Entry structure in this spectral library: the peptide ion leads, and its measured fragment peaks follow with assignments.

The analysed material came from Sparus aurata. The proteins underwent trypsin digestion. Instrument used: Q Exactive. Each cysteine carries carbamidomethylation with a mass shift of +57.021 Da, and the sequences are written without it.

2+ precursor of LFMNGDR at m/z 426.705
BEGIN PEAKS
    60.045, 7
    70.066, 12
    70.760, 8
    72.081, 17
    84.045, 7
    84.081, 17
    86.097, 100 immonium L/I
    110.072, 9
    120.081, 67 immonium F
    129.102, 15
    130.086, 10
    131.082, 15
    136.075, 11
    147.113, 13
    155.118, 11
    157.134, 10
    159.077, 11
    170.766, 6
    173.128, 16
    175.119, 17 y1
    195.196, 7
    196.558, 7
    233.164, 30 a2
    251.765, 6
    261.159, 7 b2
    276.132, 7
    289.990, 6
    346.207, 9
    381.216, 7
    387.371, 7
    389.622, 7
    412.460, 7
    442.253, 7
    461.209, 13 y4
    476.810, 7
    493.276, 22
    592.249, 19 y5
    670.020, 7
    739.312, 7 y6
    838.373, 9
END PEAKS
Probability: 90%

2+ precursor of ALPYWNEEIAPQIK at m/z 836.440
BEGIN PEAKS
    120.081, 15
    136.075, 24 immonium Y
    157.133, 17 a2
    159.092, 30 immonium W
    185.128, 12 b2
    194.444, 11
    211.145, 12 int. LP
    226.118, 35 int. PQ
    233.128, 59 int. PY-CO
    261.123, 49 int. PY
    271.734, 9
    282.182, 16 b3
    283.034, 12
    283.048, 11
    286.292, 11
    310.734, 11
    339.202, 14 int. PQI
    442.243, 15
    447.203, 16 int. PYW
    485.308, 100 y4
    530.864, 16
    556.346, 42 y5
    561.243, 13 int. PYWN
    575.516, 12
    669.430, 18 y6
    693.324, 13
    736.363, 14
    744.878, 18
    767.249, 11
    786.212, 15
    798.467, 17 y7
    819.326, 20 int. PYWNEE
    878.440, 12
    927.511, 17 y8
    972.343, 13
    1003.452, 16 b8
    1041.556, 36 y9
    1218.012, 14
    1227.638, 50 y10
END PEAKS
Probability: 99%

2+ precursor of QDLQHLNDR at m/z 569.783
BEGIN PEAKS
    84.045, 35 immonium Q-NH3
    84.081, 33
    86.097, 100 immonium L/I
    101.071, 26 a1
    102.055, 31
    110.071, 38 immonium H
    129.066, 11
    129.102, 34
    130.086, 18
    136.075, 15
    147.076, 10
    147.112, 21
    155.081, 14
    158.092, 8 y1-NH3
    173.091, 10
    175.119, 45 y1
    183.076, 19
    197.128, 10
    198.087, 9
    201.086, 13
    204.134, 14
    215.139, 10
    226.082, 13 b2-H2O
    244.093, 9 b2
    312.117, 9
    319.160, 8
    327.668, 8 y5^2+
    330.129, 9
    338.182, 11
    357.176, 9 b3
    404.187, 18 y3
    493.206, 12
    517.272, 34 y4
    552.753, 8
    560.775, 21 prec-H2O^2+
    561.271, 27 prec-NH3^2+
    594.253, 9
    654.330, 47 y5
    695.298, 31
    782.391, 11 y6
END PEAKS
Probability: 99%